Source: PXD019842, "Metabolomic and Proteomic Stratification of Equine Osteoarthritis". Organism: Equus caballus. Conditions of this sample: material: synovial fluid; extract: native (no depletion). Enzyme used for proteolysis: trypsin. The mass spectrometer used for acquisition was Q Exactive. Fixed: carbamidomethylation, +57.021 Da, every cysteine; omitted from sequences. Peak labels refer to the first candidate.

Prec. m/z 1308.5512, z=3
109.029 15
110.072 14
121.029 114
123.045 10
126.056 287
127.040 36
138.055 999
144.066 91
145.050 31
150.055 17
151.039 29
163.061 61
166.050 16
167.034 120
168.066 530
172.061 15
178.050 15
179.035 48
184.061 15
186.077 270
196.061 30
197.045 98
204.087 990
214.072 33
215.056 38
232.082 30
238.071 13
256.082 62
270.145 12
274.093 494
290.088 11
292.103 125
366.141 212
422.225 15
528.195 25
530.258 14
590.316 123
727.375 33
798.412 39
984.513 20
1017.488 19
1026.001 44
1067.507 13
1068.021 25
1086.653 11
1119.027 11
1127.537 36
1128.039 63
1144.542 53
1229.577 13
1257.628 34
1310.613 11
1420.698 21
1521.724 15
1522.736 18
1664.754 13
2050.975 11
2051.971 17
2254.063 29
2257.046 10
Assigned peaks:
422.225 → y4
590.316 → y6 +PA
727.375 → y7 +H
798.412 → y8 +A
984.513 → y10 +SV
1144.542 → y11 +C
1257.628 → y12 +I
1420.698 → y13 +Y
530.258 → b5
270.145 → b3-H2O
138.055 → oxonium HexNAc fragment
144.066 → oxonium HexNAc fragment
168.066 → oxonium HexNAc-2H2O
186.077 → oxonium HexNAc-H2O
204.087 → oxonium HexNAc
274.093 → oxonium NeuAc-H2O
292.103 → oxonium NeuAc
366.141 → oxonium HexHexNAc
528.195 → oxonium Hex2HexNAc
1026.001 → Y0^2
2050.975 → Y0
2254.063 → Y1
110.072 → imm(H)
2051.971 → Y0+i
Suggested sequence: SSLN[Glycan:HexNAc3Hex6NeuAc1]QTYICSVAHPASSTK (90%)
Chemical formula: C157H255N29O84S
Precursor mass error: +0.6 ppm
Share of listed intensity explained: 75%
Bonds covered: 9 of 18
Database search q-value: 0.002
Measured neutral mass: 3922.632 Da